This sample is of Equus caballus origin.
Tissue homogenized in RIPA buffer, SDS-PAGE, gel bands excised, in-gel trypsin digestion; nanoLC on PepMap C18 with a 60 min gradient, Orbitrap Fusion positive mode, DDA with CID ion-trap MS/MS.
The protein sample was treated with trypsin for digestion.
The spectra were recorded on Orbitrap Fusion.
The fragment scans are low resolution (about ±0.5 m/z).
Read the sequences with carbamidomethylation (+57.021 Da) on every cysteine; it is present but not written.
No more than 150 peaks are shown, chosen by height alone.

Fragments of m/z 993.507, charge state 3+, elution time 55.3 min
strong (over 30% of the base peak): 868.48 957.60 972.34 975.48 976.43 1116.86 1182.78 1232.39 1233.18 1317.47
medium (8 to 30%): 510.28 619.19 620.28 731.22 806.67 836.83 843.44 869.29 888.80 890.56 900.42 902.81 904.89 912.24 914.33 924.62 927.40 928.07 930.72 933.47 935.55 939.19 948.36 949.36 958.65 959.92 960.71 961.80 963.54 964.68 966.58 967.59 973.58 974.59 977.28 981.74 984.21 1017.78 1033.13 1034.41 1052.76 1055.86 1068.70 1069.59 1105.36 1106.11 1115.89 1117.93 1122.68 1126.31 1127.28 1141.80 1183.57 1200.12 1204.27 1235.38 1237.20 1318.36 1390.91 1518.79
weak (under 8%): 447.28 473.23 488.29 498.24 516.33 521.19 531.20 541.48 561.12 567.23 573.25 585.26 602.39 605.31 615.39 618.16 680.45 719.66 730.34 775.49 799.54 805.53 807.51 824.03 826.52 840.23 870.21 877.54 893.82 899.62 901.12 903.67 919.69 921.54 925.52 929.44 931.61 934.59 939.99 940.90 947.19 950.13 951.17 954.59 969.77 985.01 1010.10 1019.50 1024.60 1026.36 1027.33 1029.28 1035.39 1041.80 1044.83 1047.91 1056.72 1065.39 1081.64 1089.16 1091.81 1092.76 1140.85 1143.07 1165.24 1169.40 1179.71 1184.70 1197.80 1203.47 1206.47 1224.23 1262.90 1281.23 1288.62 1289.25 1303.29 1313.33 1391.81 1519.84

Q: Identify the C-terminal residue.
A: That is lysine (K).

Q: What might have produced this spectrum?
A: TPM[Oxidation]GIVLDALEQQEENINKLTDYISK
Confidence: confident

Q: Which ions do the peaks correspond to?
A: 1232.39 is y21++; 1182.78 is y20++; 1317.47 is y23++; 1126.31 is y19++; 967.59 is y8+; 1390.91 is y24++; 1235.38 is b22++; 1068.70 is y18++; 843.44 is b8+; 914.33 is b9+; 510.28 is y4+; 1033.13 is y17++; 912.24 is y15++; 498.24 is b5-H2O+; 615.39 is b6+; 516.33 is b5+; 1081.64 is y9+

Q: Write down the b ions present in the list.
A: b5, b6, b8, b9 and b22.

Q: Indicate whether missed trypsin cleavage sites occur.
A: The enzyme failed to cut after K19, giving a count of 1.

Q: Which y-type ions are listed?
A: y4, y8, y9, y15, y17, y18, y19, y20, y21, y23 and y24.

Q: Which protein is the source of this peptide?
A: PRA1 family protein (ARL6IP5, K9KB55), residues 160 to 185.